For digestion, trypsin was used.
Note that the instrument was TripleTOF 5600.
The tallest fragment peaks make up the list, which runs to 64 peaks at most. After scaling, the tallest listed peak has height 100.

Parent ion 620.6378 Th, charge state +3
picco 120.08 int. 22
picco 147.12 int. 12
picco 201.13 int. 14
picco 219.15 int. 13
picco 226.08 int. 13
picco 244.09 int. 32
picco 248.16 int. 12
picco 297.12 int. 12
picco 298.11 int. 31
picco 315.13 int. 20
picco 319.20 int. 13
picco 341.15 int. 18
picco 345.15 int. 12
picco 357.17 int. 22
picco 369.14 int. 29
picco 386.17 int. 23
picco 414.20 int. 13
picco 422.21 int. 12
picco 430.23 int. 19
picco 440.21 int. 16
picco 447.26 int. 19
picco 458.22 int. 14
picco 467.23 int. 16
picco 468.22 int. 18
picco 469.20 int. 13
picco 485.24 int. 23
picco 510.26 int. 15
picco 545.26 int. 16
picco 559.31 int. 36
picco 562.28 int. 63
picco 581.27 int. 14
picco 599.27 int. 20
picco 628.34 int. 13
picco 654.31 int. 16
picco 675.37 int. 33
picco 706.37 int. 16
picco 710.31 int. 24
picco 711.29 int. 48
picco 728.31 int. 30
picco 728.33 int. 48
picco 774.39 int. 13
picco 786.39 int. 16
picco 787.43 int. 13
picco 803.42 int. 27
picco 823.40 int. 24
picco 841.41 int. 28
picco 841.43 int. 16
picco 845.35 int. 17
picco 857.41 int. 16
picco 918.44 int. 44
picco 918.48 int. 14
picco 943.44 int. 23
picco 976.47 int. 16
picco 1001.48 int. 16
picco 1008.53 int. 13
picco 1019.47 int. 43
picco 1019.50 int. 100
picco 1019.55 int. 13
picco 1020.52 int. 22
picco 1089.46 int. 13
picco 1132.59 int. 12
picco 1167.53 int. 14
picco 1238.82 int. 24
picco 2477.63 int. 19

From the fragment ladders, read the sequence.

The precursor is at m/z 620.6378, its charge is 3+, and its neutral mass is 1858.892 Da.

Start at 19.018 (water plus a proton) and follow the y series from the C-terminus:
y2 248.16: +229.14 = maybe K + T; order not shown
y3 319.20: +71.04 = A
y4 447.26: +128.06 = Q
y5 562.28: +115.02 = D
y6 675.37: +113.09 = L/I
y7 803.42: +128.05 = Q
y8 918.44: +115.02 = D
y9 1019.50: +101.06 = T
y10 1132.59: +113.09 = L/I
From the final y ion to the full peptide (MH+): 727.31 = residues left unassigned

b ions: N-terminus first, starting mass one proton (1.007):
b ion 315.13: +314.12 = maybe Q + W; order not shown
b ion 386.17: +71.04 = A
b ion 485.24: +99.07 = V
b ion 599.27: +114.03 = N
b ion 728.33: +129.06 = E
b ion 841.41: +113.08 = L/I

Partial sequence: [gap 314.12]AVNELTDQLDQA[gap 229.14]. Mass does not tell L from I, so L stands for either.

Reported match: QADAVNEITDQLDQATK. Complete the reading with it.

The gap of 314.12 is QAD, calculated 314.123.
The gap of 229.14 is TK, calculated 229.143.
Whole peptide: calculated 1858.891 Da, measured 1858.892.

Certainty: secure, 98%
Interpreted peaks: 226.08 -> int NE-H2O; 244.09 -> int NE; 248.16 -> y2; 297.12 -> b3-H2O; 298.11 -> b3-NH3; 315.13 -> b3; 319.20 -> y3; 369.14 -> b4-NH3; 386.17 -> b4; 414.20 -> int AVNE; 430.23 -> y4-NH3; 447.26 -> y4; 458.22 -> int NEIT; 467.23 -> b5-H2O; 468.22 -> b5-NH3; 485.24 -> b5; 510.26 -> y9++; 545.26 -> y5-NH3; 562.28 -> y5; 581.27 -> b6-H2O; 599.27 -> b6; 675.37 -> y6; 710.31 -> b7-H2O; 711.29 -> b7-NH3; 728.33 -> b7; 786.39 -> y7-NH3; 803.42 -> y7; 823.40 -> b8-H2O; 841.41 -> b8; 857.41 -> y16-H2O++; 918.44 -> y8; 1001.48 -> y9-H2O; 1019.50 -> y9; 1132.59 -> y10; 1167.53 -> b11-H2O